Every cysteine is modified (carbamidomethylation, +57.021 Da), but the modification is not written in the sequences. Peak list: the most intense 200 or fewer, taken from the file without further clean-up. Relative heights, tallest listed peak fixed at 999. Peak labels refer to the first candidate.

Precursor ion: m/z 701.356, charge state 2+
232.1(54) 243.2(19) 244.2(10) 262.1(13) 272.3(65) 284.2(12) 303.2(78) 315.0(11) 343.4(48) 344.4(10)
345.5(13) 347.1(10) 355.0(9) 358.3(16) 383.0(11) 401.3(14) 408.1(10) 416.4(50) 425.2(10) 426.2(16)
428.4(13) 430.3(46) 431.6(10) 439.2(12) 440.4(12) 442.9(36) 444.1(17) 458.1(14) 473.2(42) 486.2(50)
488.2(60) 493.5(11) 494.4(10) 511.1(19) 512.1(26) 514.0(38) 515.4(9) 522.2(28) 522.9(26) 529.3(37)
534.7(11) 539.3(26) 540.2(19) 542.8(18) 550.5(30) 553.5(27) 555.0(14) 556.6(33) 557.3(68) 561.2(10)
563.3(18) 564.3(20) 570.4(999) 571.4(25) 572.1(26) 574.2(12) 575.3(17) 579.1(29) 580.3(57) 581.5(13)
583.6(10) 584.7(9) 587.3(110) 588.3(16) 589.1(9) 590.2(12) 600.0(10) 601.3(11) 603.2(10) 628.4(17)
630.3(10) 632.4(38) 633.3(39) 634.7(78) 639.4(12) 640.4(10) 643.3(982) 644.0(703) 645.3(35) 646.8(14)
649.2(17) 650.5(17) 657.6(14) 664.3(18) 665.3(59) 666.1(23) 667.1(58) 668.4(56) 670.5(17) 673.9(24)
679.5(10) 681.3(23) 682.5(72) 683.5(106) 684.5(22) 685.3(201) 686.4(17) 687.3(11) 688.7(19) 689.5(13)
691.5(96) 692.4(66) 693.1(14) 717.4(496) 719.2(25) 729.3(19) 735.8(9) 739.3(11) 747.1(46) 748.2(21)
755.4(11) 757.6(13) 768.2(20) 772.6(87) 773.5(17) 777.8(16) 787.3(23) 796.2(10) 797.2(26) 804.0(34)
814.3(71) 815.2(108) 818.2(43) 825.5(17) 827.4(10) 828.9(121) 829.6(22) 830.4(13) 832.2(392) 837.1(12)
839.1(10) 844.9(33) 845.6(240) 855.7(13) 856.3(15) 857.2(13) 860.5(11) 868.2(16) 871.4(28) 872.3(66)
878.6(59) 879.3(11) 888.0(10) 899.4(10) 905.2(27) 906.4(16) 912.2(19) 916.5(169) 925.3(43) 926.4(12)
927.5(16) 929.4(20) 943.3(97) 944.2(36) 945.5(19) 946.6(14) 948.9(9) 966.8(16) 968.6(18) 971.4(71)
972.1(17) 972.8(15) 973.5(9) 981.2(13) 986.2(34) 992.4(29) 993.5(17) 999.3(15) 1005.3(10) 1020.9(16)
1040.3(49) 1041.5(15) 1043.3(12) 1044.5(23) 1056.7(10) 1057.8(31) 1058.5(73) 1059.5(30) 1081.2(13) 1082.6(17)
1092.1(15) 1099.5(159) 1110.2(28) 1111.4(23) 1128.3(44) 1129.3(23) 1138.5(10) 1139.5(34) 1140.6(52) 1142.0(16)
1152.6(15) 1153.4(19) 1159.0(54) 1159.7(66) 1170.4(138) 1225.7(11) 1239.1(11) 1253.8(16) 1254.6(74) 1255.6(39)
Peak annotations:
mz,ion
232.1,y2 +GR
303.2,y3 +A
416.4,y4 +L
570.4,y6 +PG
717.4,y7 +F
845.6,y8 +Q
916.5,y9 +A
1044.5,y10 +Q
486.2,b4
557.3,b5 +A
685.3,b6 +Q
832.2,b7 +F
929.4,b8 +P
1099.5,b10 +GL
1170.4,b11 +A
539.3,b5-H2O
668.4,b6-NH3
815.2,b7-NH3
529.3,a5
571.4,y6 iso1
686.4,b6 iso1
Proposed peptides:
1) IEDQAQFPGLAGR | firm, 99%
Calculated monoisotopic mass: 1400.7048 Da | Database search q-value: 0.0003

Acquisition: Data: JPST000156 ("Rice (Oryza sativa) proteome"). Origin (species): Oryza sativa. Experimental condition: material: undifferentiated cultured cells; extract: tryptic digest; fraction: IEF fraction 1. Enzyme used for proteolysis: trypsin. Acquired on LTQ Orbitrap. Fragments were measured at unit resolution, so match them within 0.5 m/z.